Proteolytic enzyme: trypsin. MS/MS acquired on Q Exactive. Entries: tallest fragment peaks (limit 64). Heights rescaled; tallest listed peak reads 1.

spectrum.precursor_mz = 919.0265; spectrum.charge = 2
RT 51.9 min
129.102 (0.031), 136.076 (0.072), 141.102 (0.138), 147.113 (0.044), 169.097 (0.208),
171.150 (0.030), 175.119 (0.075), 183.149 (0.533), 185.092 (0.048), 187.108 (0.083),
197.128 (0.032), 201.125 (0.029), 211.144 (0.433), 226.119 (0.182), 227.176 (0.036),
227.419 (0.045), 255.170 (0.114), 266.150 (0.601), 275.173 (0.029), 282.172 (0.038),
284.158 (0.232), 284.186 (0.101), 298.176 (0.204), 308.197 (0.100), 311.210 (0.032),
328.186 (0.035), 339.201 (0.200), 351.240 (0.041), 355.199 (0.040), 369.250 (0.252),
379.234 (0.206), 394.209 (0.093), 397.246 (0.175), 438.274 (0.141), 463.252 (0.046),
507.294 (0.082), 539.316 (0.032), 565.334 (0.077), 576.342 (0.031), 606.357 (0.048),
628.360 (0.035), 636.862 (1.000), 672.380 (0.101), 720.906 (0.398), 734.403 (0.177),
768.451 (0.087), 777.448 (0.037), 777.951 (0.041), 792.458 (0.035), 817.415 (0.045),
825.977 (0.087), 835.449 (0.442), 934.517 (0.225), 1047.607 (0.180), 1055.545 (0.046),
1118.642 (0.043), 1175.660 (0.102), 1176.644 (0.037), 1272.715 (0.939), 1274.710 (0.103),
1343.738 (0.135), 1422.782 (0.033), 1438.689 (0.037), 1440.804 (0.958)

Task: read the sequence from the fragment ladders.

Precursor: m/z 919.0265; charge: 2+; neutral mass: 1836.038 Da.

y ions: C-terminus first, starting mass water plus a proton (19.018):
y1 147.113: +128.095 = K
y? 275.173: +128.060 = a gap (could be Q, or A + G, in either order)
y? 463.252: +188.079 = a gap (could be G + M, or S + T, in either order)
y? 576.342: +113.090 = L/I
y? 734.403: +158.061 = a gap (could be A + S, or G + T, in either order)
y? 835.449: +101.046 = T
y? 934.517: +99.068 = V
y? 1047.607: +113.090 = L/I
y? 1118.642: +71.035 = A
y? 1175.660: +57.018 = G
y? 1272.715: +97.055 = P
y? 1343.738: +71.023 = A
y? 1440.804: +97.066 = P
From: last y ion; to: whole peptide (MH+); difference: 396.24 = a stretch that the mass alone does not identify

b fragments, read from the N-terminus, starting with one proton (1.007):
b2 187.108: +186.101 = a gap (could be S + V, in either order)
b3 284.158: +97.050 = P
b4 397.246: +113.088 = L/I
b6 565.334: +168.088 = a gap (could be A + P, in either order)

That gives {186.101}PLPAPGALVT{158.061}L{188.079}{128.060}K; these steps do not settle the rest. Each L may be isoleucine.

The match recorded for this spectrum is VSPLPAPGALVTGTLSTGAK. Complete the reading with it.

Gap 186.101 -> VS (186.100)
Gap 158.061 -> GT (158.069)
Gap 188.079 -> ST (188.080)
Gap 128.060 -> GA (128.059)
Its calculated mass is 1836.036 Da, and the precursor gives 1836.038.

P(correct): 99%
Fragment annotation:
147.113 → y1
275.173 → y3
463.252 → y5
576.342 → y6
734.403 → y8
835.449 → y9
934.517 → y10
1047.607 → y11
1118.642 → y12
1175.660 → y13
1272.715 → y14
636.862 → y14++
1343.738 → y15
672.380 → y15++
1440.804 → y16
720.906 → y16++
777.448 → y17++
825.977 → y18++
187.108 → b2
284.158 → b3
397.246 → b4
565.334 → b6
129.102 → y1-H2O
201.125 → y2-NH3
1422.782 → y16-H2O
768.451 → y17-H2O++
169.097 → b2-H2O
266.150 → b3-H2O
379.234 → b4-H2O
369.250 → a4
183.149 → internal-PL-CO
185.092 → internal-SP
211.144 → internal-PL
226.119 → internal-APG
298.176 → internal-SPL
308.197 → internal-PLP
339.201 → internal-PGAL
394.209 → internal-PAPGA
438.274 → internal-PGALV
507.294 → internal-PAPGAL
539.316 → internal-PGALVT
777.951 → y17++ isotope